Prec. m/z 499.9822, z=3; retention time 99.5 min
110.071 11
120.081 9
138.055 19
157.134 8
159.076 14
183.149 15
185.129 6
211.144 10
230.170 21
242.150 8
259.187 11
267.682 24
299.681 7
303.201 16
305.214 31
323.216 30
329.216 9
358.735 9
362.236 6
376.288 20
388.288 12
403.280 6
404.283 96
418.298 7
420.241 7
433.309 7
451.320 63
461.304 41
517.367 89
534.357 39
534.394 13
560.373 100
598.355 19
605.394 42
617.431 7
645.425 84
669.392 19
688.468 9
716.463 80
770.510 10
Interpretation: (tmtpro)-VIQALAM(ox)K(tmtpro) (prob. 99%)
PTMs: a TMTpro tag on the N-terminus, oxidation on M7 and a TMTpro tag on K8 | Chemical formula: C55[13C]14H122N12[15N]4O17S | Calculated mass: 1496.9246 Da | Intensity explained: 64% | Cleavages seen: 7 of 7 | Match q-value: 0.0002 | Protein match: Leucine-rich PPR motif-containing protein, mitochondrial (LRPPRC, P42704) | Residues: 1145-1152 | Precursor neutral mass: 1496.925 Da
Fragment ions:
157.13: internal AL-CO
185.13: internal AL
242.15: internal IQ
267.68: y2-CH4SO++
299.68: y2++
305.21: intact tag
376.29: a1
404.28: b1
433.31: y1-H2O
451.32: y1
517.37: b2
534.36: y2-CH4SO
598.36: y2
605.39: y3-CH4SO
617.43: a3
645.43: b3
669.39: y3
688.47: a4
716.46: b4

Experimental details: Taxonomy: Homo sapiens. Proteolysis: trypsin. Acquisition details: instrument Orbitrap Exploris 480, fragmentation HCD.